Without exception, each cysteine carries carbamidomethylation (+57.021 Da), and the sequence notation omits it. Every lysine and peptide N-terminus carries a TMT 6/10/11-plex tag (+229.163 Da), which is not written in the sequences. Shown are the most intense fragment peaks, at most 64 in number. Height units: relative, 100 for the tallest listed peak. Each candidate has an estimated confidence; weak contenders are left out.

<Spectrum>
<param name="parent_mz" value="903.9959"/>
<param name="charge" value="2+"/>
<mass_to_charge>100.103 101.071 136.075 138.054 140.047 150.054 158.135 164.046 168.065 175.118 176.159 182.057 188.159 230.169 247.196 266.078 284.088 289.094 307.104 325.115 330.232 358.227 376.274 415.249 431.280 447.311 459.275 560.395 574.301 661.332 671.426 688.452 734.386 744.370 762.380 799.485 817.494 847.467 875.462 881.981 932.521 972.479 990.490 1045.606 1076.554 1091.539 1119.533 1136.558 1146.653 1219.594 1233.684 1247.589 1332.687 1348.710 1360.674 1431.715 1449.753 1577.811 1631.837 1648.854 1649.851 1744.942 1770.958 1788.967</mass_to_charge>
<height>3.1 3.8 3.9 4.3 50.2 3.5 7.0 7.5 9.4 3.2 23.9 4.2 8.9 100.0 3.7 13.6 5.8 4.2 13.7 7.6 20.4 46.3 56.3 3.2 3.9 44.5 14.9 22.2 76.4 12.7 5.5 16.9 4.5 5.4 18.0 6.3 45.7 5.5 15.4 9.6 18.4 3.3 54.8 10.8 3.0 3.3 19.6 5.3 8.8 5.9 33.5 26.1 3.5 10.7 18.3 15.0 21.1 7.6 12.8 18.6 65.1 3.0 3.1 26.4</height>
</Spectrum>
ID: QTDSTLDEQLAK
Match confidence: confident, 99%
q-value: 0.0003 | Neutral mass: 1805.977 Da
Annotation:
- 376.274: y1
- 447.311: y2
- 560.395: y3
- 688.452: y4
- 817.494: y5
- 932.521: y6
- 1045.606: y7
- 1146.653: y8
- 1233.684: y9
- 1348.710: y10
- 1449.753: y11
- 358.227: b1
- 459.275: b2
- 574.301: b3
- 661.332: b4
- 762.380: b5
- 875.462: b6
- 990.490: b7
- 1119.533: b8
- 1247.589: b9
- 1360.674: b10
- 1431.715: b11
- 671.426: y4-NH3
- 799.485: y5-H2O
- 744.370: b5-H2O
- 972.479: b7-H2O
- 330.232: a1
- 431.280: a2
- 734.386: a5
- 847.467: a6
- 1091.539: a8
- 1219.594: a9
- 1332.687: a10
- 101.071: Imm-Q
- 230.169: cleaved tag

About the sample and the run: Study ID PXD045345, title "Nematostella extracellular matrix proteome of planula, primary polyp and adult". Biological source: Nematostella vectensis. Sample details: material: decellularized mesoglea (extracellular matrix). Protease used: trypsin. Recorded on Q Exactive.